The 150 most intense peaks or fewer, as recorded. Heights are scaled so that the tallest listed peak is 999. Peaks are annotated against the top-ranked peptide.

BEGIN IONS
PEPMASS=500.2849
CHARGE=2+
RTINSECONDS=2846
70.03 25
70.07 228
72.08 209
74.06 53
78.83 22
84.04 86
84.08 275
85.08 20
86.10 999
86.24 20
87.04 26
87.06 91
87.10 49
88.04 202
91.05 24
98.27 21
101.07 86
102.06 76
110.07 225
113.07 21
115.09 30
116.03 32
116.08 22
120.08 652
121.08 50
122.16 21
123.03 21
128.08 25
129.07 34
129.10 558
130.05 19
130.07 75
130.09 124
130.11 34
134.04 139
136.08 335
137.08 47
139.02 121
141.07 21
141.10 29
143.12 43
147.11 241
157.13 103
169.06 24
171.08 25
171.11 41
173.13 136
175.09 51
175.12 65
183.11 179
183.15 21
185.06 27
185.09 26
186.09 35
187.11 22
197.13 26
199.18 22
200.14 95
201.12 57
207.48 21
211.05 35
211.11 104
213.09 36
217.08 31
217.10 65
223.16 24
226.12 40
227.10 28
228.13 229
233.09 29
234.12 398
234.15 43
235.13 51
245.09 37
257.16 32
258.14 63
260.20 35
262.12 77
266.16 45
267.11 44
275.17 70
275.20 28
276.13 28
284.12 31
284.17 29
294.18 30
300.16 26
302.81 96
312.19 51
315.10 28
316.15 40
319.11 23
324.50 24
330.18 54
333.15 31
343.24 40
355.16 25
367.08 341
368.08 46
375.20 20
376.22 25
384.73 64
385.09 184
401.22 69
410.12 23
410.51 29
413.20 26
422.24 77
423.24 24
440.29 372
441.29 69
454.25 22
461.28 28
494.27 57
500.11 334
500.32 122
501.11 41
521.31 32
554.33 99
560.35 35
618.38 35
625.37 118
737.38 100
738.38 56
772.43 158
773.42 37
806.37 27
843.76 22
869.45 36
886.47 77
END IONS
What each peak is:
86.10: imm. L/I
120.08: imm. F
129.10: y1-H2O
440.29: y4
84.08: imm. K-NH3
147.11: y1
228.13: b2
70.07: imm. P
72.08: imm. V
772.43: y7
130.09: y1-NH3
625.37: y6
211.11: b2-NH3
554.33: y5
200.14: a2
87.06: imm. N
886.47: y8
441.29: y4 13C
121.08: imm. F 13C
343.24: y3
869.45: y8-NH3
333.15: int. NFA
294.18: int. PPV
375.20: b3
85.08: imm. K-NH3 13C
Putative IDs:
  LNFANPPVK: confident
Molecular formula: C47H74N12O12
Theoretical neutral mass: 998.5549 Da
Precursor mass error: +0.3 ppm
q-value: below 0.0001
From protein: Dual specificity mitogen-activated protein kinase kinase 4 (Map2k4, P47809)
Protein positions: 44-52
Organism: Mus musculus
Neutral mass: 998.555 Da

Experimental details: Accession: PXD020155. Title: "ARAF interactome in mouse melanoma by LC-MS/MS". The sample under study is from Mus musculus. Sample conditions: strain: NRAS-mutated mouse melanoma cells; material: cultured melanoma cells; medium: HAM F-12 with 10% fetal bovine serum; extract: anti-ARAF immunoprecipitation, on-bead tryptic digest. Proteins were proteolysed with trypsin. The peptide ions were fragmented by HCD; the mass spectrometer was Q Exactive HF-X.